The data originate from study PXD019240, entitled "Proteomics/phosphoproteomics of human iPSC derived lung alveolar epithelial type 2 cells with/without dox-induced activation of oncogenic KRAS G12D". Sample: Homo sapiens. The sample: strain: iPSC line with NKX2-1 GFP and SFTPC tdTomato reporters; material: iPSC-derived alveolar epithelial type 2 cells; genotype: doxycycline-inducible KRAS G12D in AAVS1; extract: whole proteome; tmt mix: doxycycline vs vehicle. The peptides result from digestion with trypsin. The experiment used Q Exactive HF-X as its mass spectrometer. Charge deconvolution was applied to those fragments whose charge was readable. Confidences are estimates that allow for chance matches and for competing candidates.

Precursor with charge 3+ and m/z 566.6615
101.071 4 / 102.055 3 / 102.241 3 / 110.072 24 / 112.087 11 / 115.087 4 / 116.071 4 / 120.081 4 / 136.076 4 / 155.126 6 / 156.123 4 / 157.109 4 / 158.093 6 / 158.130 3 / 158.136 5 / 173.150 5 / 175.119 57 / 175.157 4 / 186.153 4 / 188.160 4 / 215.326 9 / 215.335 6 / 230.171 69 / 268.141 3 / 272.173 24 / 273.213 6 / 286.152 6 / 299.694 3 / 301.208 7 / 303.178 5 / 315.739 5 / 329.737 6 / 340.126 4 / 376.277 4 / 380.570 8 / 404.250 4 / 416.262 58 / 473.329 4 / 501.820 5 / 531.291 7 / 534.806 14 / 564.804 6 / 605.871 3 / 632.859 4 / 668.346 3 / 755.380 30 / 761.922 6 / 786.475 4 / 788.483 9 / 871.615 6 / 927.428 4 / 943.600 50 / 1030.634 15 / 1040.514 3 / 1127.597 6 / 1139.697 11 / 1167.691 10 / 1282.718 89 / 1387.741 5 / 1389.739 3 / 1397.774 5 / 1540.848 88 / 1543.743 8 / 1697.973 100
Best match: [TMT6plex]-AK[TMT6plex]LGDSHDLQR
Match probability: 99%
Chemical formula: C67[13C]8H126N20[15N]2O22
Theoretical neutral mass: 1696.9626 Da
Precursor error: +0.0 ppm
Explained intensity: 67%
Cleavages seen: 9 of 10
Source protein: Spectrin alpha chain, non-erythrocytic 1 (SPTAN1, Q13813)
Position in protein: 1333-1343
Species: Homo sapiens
Measured neutral mass: 1696.963 Da
Order taken from the database: G4-D5
Ions assigned:
101.071  immonium Q
110.072  immonium H
112.087  immonium R-NH3
157.109  y1-H2O
158.093  y1-NH3
175.119  y1
230.171  intact tag
273.213  a1
286.152  y2-NH3
301.208  b1
303.178  y2
329.737  b2²⁺
340.126  int DSH
416.262  y3
531.291  y4
632.859  b8-H2O²⁺
668.346  y5
755.380  y6
927.428  y8
943.600  b5
1030.634  b6
1040.514  y9
1139.697  a7
1167.691  b7
1282.718  b8
1397.774  y10
1697.973  precursor